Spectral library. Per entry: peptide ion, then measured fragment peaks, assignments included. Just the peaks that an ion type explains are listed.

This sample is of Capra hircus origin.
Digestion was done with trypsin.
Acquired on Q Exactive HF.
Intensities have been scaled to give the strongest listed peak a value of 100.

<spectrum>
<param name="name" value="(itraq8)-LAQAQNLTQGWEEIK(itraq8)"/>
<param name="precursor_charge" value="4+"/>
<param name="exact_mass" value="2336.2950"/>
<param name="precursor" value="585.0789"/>
<MZ>101.07 102.05 159.09 186.09 200.10 212.10 230.11 243.11 244.11 287.13 390.30 418.29 451.31 489.33 564.40 617.39 675.43 688.43 693.45 816.48 822.48 930.53 1043.61</MZ>
<h>47 31 74 7 19 5 13 9 12 9 7 80 100 51 29 53 7 21 14 16 12 16 8</h>
<ann>"Imm-Q" "Imm-E" "Imm-W" "int QG" "int AQ" "int TQ-H2O" "int TQ" "int QN" "int GW" "int TQG" "a_1" "b_1" "y_1" "b_2" "y_2" "b_3" "y_3-H2O" "b_4" "y_3" "b_5" "y_4" "b_6" "b_7"</ann>
</spectrum>
Posterior probability: 0.99

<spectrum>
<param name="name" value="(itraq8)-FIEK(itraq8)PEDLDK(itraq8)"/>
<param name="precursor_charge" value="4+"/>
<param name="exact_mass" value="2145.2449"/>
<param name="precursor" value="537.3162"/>
<MZ>102.05 305.21 324.12 342.13 424.28 451.32 452.28 510.78 563.85 565.36 566.34 570.24 666.41 675.43 679.43 694.40 734.41 774.43 794.46 905.48 923.50 1020.55</MZ>
<h>24 39 3 54 20 46 100 6 43 34 46 5 4 3 10 25 6 3 15 5 7 6</h>
<ann>"Imm-E" "whole tag" "int PED-H2O" "int PED" "a_1" "y_1" "b_1" "y_6^2+" "b_4^2+" "b_2" "y_2" "int PEDLD" "a_3" "int IEK(itraq8)" "y_3" "b_3" "b_7^2+" "int K(itraq8)PED" "y_4" "y_5-H2O" "y_5" "y_6"</ann>
</spectrum>
Posterior probability: 0.99

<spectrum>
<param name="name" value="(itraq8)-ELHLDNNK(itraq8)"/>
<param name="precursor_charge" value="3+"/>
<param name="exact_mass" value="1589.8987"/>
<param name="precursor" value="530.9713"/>
<MZ>110.07 223.16 251.15 305.21 342.70 399.24 406.26 434.25 451.32 456.76 513.78 519.34 529.33 547.34 565.36 656.40 684.39 777.40 794.43 907.51</MZ>
<h>100 4 5 5 19 2 3 51 8 2 1 11 1 55 19 7 9 2 4 1</h>
<ann>"Imm-H" "int LH-CO" "int LH" "whole tag" "b_3^2+" "b_4^2+" "a_1" "b_1" "y_1" "b_5^2+" "b_6^2+" "a_2" "b_2-H2O" "b_2" "y_2" "a_3" "b_3" "y_4-NH3" "y_4" "y_5"</ann>
</spectrum>
Posterior probability: 0.99

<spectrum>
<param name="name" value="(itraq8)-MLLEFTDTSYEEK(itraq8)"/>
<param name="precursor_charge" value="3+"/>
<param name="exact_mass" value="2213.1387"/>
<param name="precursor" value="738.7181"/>
<MZ>102.05 136.08 199.07 217.08 221.13 223.11 243.13 249.12 251.10 265.12 293.11 305.21 408.26 436.25 451.31 521.34 549.33 562.35 580.36 634.42 662.42 691.39 709.40 763.46 791.46 872.46 910.53 938.53 959.50 1039.58 1154.60 1324.67</MZ>
<h>20 85 7 12 5 18 8 10 5 9 7 12 10 69 36 9 79 12 31 6 60 11 28 6 100 15 7 28 7 5 13 6</h>
<ann>"Imm-E" "Imm-Y" "int TD-H2O" "int TD" "int FT-CO" "int SY-CO" "int LE" "int FT" "int SY" "int YE-CO" "int YE" "whole tag" "a_1" "b_1" "y_1" "a_2" "b_2" "y_2-H2O" "y_2" "a_3" "b_3" "y_3-H2O" "y_3" "a_4" "b_4" "y_4" "a_5" "b_5" "y_5" "b_6" "b_7" "b_9-H2O"</ann>
</spectrum>
Posterior probability: 0.99